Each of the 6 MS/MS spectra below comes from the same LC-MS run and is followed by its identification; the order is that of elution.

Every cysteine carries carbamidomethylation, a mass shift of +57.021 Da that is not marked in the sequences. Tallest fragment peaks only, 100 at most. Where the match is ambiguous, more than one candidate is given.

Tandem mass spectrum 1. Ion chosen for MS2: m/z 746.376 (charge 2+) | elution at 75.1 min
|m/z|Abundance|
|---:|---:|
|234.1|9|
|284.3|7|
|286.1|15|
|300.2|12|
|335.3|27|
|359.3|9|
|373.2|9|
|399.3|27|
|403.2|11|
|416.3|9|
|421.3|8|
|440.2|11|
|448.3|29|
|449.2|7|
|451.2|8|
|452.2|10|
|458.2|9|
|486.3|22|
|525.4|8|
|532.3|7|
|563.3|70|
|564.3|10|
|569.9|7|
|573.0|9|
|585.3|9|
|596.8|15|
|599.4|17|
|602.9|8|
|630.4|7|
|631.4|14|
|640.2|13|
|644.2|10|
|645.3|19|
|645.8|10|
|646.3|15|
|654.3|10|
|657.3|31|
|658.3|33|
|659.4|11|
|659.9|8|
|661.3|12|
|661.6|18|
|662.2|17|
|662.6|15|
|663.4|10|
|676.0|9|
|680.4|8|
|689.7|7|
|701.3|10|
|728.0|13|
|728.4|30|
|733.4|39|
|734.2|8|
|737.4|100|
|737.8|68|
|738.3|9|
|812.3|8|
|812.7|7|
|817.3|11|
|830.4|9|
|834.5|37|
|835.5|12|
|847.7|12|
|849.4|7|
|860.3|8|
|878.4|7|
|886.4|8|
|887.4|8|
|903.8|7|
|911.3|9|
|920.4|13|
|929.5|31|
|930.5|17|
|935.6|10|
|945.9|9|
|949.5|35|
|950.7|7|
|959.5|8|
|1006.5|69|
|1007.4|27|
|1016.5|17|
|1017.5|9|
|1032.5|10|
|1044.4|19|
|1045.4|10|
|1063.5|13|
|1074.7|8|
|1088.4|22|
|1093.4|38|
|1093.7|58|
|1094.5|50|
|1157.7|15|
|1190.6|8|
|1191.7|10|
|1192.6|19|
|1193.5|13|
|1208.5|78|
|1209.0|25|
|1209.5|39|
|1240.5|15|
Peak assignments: 234.1 is y2 +SK; 335.3 is y3 +T; 448.3 is y4 +L; 563.3 is y5 +D; 662.2 is y6 +V; 733.4 is y7 +A; 834.5 is y8 +T; 949.5 is y9 +D; 1006.5 is y10 +G; 1093.7 is y11 +S; 1208.5 is y12 +D; 661.6 is y13^2 +I; 284.3 is b3 +LGI; 399.3 is b4 +D; 486.3 is b5 +S; 658.3 is b7 +GD; 830.4 is b9 +TA; 929.5 is b10 +V; 1044.4 is b11 +D; 1157.7 is b12 +L; 1190.6 is y12-18; 525.4 is b6-18; 640.2 is b7-18; 812.3 is b9-18; 458.2 is a5; 737.4 is prec-18^2; 449.2 is y4+i; 564.3 is y5+i; 659.4 is b7+i; 835.5 is y8+i; 930.5 is b10+i; 1007.4 is y10+i; 1045.4 is b11+i; 1094.5 is y11+i
Proposed sequence: LGIDSGDTAVDLTSK (very high, 99%)
Protein's organism: Prymnesium parvum

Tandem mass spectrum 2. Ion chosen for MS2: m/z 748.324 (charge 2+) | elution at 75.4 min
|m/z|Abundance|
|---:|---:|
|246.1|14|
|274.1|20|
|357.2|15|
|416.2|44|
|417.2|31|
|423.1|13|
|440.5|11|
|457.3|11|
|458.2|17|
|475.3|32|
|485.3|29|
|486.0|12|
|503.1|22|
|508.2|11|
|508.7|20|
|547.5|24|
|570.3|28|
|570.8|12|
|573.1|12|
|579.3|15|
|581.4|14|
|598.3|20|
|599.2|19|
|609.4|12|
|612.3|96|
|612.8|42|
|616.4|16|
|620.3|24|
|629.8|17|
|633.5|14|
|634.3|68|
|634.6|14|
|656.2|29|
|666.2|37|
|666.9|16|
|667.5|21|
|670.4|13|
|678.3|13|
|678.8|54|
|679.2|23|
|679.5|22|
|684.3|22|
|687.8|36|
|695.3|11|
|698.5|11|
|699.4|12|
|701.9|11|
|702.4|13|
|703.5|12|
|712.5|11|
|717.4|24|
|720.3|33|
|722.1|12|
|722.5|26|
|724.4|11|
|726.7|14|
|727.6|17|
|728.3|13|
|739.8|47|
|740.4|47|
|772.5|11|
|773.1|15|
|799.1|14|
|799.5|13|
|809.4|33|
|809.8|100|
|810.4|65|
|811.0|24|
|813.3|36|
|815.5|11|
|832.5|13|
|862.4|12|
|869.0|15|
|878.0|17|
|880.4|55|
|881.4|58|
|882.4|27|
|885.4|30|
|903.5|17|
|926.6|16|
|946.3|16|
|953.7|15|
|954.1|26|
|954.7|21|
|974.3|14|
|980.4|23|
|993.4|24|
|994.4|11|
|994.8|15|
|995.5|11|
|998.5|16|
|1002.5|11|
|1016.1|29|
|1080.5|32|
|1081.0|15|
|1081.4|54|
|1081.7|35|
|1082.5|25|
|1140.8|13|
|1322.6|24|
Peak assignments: 633.5 is y5; 720.3 is y6 +S; 880.4 is y7 +C; 993.4 is y8 +I; 1080.5 is y9 +S; 416.2 is b3 +NDW; 503.1 is b4 +S; 862.4 is y7-18; 485.3 is b4-18; 598.3 is b5-18; 739.8 is prec-18^2; 994.4 is y8+i
Proposed sequence: NDWSICSSEIER (high, 90%)
Protein's organism: Prymnesium parvum

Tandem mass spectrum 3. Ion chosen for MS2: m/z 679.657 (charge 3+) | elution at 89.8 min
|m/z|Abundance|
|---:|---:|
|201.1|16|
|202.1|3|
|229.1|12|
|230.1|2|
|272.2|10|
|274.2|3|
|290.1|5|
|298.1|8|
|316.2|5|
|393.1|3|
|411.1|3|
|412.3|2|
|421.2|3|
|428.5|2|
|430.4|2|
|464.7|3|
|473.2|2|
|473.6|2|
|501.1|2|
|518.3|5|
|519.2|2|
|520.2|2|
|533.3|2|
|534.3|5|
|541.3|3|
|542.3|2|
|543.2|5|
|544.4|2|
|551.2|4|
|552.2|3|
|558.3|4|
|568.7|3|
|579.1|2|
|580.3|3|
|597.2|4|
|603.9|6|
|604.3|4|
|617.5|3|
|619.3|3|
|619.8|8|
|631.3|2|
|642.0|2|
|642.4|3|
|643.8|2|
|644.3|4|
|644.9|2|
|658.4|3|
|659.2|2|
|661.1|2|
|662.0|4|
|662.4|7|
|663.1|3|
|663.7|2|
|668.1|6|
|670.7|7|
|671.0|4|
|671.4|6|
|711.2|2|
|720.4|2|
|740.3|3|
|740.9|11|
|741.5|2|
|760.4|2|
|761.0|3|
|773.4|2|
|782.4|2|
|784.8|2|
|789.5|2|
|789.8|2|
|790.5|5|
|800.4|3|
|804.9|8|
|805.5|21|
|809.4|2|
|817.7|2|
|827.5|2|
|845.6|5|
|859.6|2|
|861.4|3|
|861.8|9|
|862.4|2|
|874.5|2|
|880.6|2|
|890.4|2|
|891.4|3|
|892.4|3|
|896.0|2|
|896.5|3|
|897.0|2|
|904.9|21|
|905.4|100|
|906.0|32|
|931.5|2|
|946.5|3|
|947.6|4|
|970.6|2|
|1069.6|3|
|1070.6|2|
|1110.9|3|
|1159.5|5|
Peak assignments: 274.2 is y2 +VR; 518.3 is y4 +DE; 617.5 is y5 +V; 619.8 is y10^2; 861.8 is y14^2; 905.4 is y15^2 +S; 229.1 is b2 +DI; 316.2 is b3 +S; 558.3 is b5 +LE; 800.4 is b7 +EL; 782.4 is b7-18; 201.1 is a2; 519.2 is y4+i
Proposed sequence: DISLEELTM(ox)EDKVDEVR (very high, 99%)
Protein's organism: Prymnesium parvum

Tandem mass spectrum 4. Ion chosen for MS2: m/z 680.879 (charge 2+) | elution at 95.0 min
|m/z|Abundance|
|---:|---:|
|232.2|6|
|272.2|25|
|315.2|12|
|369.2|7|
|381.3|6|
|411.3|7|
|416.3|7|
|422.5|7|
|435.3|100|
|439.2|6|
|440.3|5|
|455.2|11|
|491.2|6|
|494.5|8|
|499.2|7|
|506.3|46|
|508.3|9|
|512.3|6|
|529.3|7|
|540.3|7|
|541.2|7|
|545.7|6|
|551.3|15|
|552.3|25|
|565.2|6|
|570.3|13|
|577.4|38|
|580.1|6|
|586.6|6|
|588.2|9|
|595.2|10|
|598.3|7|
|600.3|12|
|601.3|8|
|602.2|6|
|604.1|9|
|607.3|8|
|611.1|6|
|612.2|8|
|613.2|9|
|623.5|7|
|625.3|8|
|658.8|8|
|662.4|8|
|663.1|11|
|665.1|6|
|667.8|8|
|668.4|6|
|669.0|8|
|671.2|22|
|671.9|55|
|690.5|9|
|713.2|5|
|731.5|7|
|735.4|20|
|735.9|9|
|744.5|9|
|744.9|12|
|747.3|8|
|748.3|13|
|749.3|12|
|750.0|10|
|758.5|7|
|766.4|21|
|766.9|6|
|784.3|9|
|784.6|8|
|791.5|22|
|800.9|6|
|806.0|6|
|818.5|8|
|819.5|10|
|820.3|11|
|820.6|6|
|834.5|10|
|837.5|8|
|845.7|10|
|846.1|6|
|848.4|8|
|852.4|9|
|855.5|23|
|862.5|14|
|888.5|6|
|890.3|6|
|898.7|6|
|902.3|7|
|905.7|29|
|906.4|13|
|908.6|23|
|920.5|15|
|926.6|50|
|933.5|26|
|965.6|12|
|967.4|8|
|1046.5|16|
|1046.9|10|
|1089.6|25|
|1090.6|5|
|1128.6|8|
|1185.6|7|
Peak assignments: 272.2 is y2 +PR; 435.3 is y3 +Y; 506.3 is y4 +A; 577.4 is y5 +A; 690.5 is y6 +L; 791.5 is y7 +T; 862.5 is y8 +A; 933.5 is y9 +A; 1046.5 is y10 +L; 315.2 is b3 +NSI; 499.2 is b5 +LA; 570.3 is b6 +A; 855.5 is b9 +TLA; 926.6 is b10 +A; 1089.6 is b11 +Y; 411.3 is b4-17; 552.3 is b6-18; 766.4 is b8-18; 837.5 is b9-18; 908.6 is b10-18; 671.9 is prec-18^2; 1090.6 is b11+i
Proposed sequence: NSILAATLAAYPR (very high, 99%)
Protein's organism: Prymnesium parvum

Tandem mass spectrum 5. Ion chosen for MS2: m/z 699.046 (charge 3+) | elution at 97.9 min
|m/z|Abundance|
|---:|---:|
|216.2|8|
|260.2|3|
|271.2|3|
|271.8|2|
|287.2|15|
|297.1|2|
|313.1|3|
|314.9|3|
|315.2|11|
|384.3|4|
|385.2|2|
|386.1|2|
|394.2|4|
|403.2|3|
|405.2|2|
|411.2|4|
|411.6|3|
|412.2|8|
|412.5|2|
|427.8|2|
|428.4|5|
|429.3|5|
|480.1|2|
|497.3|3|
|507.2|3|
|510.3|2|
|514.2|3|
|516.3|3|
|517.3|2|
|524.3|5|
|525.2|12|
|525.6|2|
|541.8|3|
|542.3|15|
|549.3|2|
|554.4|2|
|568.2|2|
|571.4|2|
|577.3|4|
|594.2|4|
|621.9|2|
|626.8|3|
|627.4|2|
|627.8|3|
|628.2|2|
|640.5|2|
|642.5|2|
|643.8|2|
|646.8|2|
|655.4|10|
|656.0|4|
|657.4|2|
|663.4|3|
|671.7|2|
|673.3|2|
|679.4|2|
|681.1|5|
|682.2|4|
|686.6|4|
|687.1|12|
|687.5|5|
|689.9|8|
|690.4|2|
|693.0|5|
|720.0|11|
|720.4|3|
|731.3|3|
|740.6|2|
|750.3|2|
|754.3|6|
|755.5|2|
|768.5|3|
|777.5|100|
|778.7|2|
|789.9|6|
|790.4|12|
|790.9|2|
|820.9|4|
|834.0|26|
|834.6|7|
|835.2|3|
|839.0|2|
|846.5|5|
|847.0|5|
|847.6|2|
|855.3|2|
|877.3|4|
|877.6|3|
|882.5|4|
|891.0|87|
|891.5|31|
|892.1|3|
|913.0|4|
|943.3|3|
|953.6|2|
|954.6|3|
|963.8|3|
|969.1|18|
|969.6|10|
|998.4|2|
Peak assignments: 954.6 is y9; 655.4 is y13^2; 720.0 is y14^2 +E; 777.5 is y15^2 +D; 834.0 is y16^2 +I; 891.0 is y17^2 +N; 969.1 is y19^2 +GV; 216.2 is b3 +SAG; 315.2 is b4 +V; 429.3 is b5 +N; 542.3 is b6 +I; 657.4 is b7 +D; 525.2 is b6-17; 287.2 is a4
Proposed sequence: SAGVNIDEGNALVDAIKPLAK (very high, 99%)
Protein's organism: Prymnesium parvum

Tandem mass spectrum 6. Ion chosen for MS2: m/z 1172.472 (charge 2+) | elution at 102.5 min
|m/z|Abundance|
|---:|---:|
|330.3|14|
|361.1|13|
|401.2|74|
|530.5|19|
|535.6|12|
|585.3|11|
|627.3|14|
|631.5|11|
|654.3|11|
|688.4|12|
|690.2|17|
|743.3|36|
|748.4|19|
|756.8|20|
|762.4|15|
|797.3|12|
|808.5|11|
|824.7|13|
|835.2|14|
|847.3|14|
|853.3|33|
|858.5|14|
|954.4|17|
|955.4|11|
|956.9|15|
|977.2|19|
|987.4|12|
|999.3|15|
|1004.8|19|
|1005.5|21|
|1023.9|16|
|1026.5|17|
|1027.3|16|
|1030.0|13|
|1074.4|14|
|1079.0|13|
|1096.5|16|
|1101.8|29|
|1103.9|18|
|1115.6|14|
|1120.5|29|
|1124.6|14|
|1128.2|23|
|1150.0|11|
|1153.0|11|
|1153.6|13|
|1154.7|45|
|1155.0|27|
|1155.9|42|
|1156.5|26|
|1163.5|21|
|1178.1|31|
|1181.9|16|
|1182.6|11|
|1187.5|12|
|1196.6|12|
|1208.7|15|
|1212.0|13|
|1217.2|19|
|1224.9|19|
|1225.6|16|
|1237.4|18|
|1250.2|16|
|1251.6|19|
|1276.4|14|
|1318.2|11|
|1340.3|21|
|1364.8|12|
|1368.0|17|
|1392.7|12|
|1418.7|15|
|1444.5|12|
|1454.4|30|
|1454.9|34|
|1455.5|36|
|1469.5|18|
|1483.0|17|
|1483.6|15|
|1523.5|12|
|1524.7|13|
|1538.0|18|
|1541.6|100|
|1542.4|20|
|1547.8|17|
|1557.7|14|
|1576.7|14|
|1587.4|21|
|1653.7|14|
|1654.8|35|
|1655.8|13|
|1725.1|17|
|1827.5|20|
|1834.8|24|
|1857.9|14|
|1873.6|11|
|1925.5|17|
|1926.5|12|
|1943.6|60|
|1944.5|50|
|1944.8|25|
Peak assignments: 401.2 is y3 +PER; 743.3 is y7; 1454.9 is y13; 1541.6 is y14 +S; 1654.8 is y15 +L; 690.2 is b6; 1225.6 is b11; 1340.3 is b12 +D; 1943.6 is b18; 987.4 is y9-17; 1523.5 is y14-18; 1163.5 is prec-18^2; 1542.4 is y14+i; 1655.8 is y15+i; 1944.5 is b18+i
Proposed sequence: GDWEAMLSGDYDCTGEGVPER (high, 90%)
Protein's organism: Prymnesium parvum

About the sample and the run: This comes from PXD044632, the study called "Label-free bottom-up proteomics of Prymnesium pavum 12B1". Material from Prymnesium parvum was analysed. The sample: strain: 12B1; material: lyophilized cell pellet; extract: tryptic peptides (urea/SDS lysate). The peptides result from digestion with trypsin. Peptides were fragmented with CID and the spectra were recorded on Orbitrap Fusion. MS2 resolution: low (0.5 m/z tolerance).